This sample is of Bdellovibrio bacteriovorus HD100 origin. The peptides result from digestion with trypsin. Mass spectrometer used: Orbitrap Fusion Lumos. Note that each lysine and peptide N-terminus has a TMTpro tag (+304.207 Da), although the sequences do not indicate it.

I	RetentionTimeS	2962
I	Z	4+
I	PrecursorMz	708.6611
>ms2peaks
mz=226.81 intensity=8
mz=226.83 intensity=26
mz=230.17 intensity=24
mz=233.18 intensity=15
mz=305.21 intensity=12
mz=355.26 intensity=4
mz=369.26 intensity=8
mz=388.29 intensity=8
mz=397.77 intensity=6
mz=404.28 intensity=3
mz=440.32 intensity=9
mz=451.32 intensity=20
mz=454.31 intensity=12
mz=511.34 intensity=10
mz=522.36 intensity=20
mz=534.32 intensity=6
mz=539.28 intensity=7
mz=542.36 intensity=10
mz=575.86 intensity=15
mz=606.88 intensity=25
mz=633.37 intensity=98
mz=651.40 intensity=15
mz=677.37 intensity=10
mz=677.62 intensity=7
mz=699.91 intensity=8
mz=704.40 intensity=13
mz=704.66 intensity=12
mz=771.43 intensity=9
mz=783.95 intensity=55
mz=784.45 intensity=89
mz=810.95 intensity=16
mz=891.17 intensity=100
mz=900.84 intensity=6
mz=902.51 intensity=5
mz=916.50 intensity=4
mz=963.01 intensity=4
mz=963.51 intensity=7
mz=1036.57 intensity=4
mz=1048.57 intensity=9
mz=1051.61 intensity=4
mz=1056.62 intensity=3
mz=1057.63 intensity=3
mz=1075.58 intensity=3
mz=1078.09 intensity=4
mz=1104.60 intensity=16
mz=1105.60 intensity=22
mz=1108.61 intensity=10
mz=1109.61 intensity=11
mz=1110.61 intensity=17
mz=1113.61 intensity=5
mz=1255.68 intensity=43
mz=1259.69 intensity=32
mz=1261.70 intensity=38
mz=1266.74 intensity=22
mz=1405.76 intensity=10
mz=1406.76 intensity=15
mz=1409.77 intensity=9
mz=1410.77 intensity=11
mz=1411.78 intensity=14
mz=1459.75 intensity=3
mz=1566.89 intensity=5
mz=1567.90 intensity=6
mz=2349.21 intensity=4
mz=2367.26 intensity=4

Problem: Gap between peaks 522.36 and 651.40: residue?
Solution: The step is 129.04; glutamate (E) has residue mass 129.04 and matches it.

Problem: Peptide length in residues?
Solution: 15 amino acid residues.

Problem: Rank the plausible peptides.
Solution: KGLNEDPAADEKEAK (0.99)

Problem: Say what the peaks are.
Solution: 305.21 is whole tag | 369.26 is b1++ | 397.77 is b2++ | 451.32 is y1+ | 454.31 is b3++ | 511.34 is b4++ | 522.36 is y2+ | 542.36 is y4++ | 575.86 is b5++ | 606.88 is y5++ | 633.37 is b6++ | 651.40 is y3+ | 699.91 is y7++ | 704.40 is parent-NH3++++ | 704.66 is parent-NH3++++ M+1 | 783.95 is y9++ | 784.45 is y9++ M+1 | 916.50 is internal PAADEK | 963.01 is y12++ | 963.51 is y12++ M+1 | 1566.89 is y9+ | 1567.90 is y9+ M+1

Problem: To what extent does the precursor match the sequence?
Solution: By calculation the m/z is 708.6618, which means an error of -1.0 ppm.

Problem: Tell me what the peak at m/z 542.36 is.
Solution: For m/z 542.36, the assignment is y4++: the last 4 residues (KEAK), charge 2+.

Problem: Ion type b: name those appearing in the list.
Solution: b1, b2, b3, b4, b5 and b6.